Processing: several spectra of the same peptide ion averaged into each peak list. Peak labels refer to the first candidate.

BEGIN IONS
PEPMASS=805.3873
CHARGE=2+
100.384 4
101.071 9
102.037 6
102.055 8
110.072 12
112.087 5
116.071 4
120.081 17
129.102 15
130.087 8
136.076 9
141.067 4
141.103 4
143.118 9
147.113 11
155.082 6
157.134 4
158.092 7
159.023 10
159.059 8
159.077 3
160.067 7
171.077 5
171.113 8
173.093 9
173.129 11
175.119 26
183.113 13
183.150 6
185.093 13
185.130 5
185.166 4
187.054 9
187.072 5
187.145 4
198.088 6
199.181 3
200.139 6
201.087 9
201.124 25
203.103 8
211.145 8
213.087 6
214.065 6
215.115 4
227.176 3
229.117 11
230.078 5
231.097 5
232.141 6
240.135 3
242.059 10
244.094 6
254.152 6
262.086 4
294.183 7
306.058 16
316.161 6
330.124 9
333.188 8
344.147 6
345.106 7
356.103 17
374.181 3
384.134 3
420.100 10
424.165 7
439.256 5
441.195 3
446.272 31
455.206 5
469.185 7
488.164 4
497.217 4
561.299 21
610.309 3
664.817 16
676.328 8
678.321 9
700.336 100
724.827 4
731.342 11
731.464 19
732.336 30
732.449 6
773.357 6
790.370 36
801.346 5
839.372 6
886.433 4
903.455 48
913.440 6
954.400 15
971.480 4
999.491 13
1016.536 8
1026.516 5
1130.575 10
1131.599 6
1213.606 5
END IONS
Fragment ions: 175.119 (y1 +R) | 232.141 (y2 +G) | 333.188 (y3 +T) | 446.272 (y4 +I) | 561.299 (y5 +D) | 676.328 (y6 +D) | 790.370 (y7 +N) | 903.455 (y8 +I) | 1016.536 (y9 +I) | 1130.575 (y10 +N) | 158.092 (y1-NH3) | 215.115 (y2-NH3) | 316.161 (y3-NH3) | 886.433 (y8-NH3) | 1213.606 (y11-CH4SO) | 732.336 (y13-H2O^2) | 344.147 (int. DDI) | 345.106 (int. NDD) | 112.087 (R-NH3 immonium)
Potential peptides: {"KM(+15.99)GM(+15.99)NIINDDITGR": 0.99}
PTMs: oxidation on M2 and oxidation on M4; Chemical formula: C64H112N20O24S2; Calculated mass: 1608.7600 Da; Intensity explained: 28%; Backbone bonds with an ion: 10 of 13

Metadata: The sample under study is from Escherichia coli. Method used for fragmentation: HCD.